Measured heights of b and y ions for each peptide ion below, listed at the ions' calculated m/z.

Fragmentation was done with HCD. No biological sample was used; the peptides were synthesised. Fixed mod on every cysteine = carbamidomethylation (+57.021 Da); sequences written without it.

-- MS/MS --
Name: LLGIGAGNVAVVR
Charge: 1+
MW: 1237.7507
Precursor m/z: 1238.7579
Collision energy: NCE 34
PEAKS
175.119: 100 [y1]; 227.175: 9 [b2]; 274.187: 13 [y2]; 284.197: 19 [b3]; 373.256: 13 [y3]; 444.293: 20 [y4];
525.340: 8 [b6]; 543.361: 12 [y5]; 657.404: 7 [y6]; 696.404: 20 [b8]; 714.426: 9 [y7]; 785.463: 7 [y8];
795.472: 23 [b9]; 842.484: 11 [y9]; 866.509: 17 [b10]; 955.568: 8 [y10]; 965.578: 15 [b11]; 1012.590: 12 [y11];
1064.646: 6 [b12]; 1125.674: 5 [y12]

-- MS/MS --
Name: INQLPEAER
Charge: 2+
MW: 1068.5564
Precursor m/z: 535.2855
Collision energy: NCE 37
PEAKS
175.119: 15 [y1]; 228.134: 16 [b2]; 301.151: 6 [y5^2]; 304.162: 1 [y2]; 356.193: 22 [b3]; 375.199: 11 [y3];
469.277: 1 [b4]; 504.241: 4 [y4]; 601.294: 100 [y5]; 714.378: 20 [y6]; 842.437: 12 [y7]; 956.480: 6 [y8]

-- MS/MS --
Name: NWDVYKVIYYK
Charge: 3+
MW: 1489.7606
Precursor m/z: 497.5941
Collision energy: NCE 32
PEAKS
147.113: 81 [y1]; 237.123: 3 [y3^2]; 293.665: 2 [y4^2]; 301.130: 17 [b2]; 310.176: 96 [y2]; 343.200: 4 [y5^2];
407.247: 18 [y6^2]; 416.156: 16 [b3]; 473.239: 100 [y3]; 488.779: 50 [y7^2]; 515.225: 7 [b4]; 538.313: 33 [y8^2];
586.324: 96 [y4]; 595.826: 87 [y9^2]; 685.392: 87 [y5]; 688.866: 18 [y10^2]; 813.487: 43 [y6]; 976.550: 30 [y7];
1075.619: 7 [y8]; 1190.646: 5 [y9]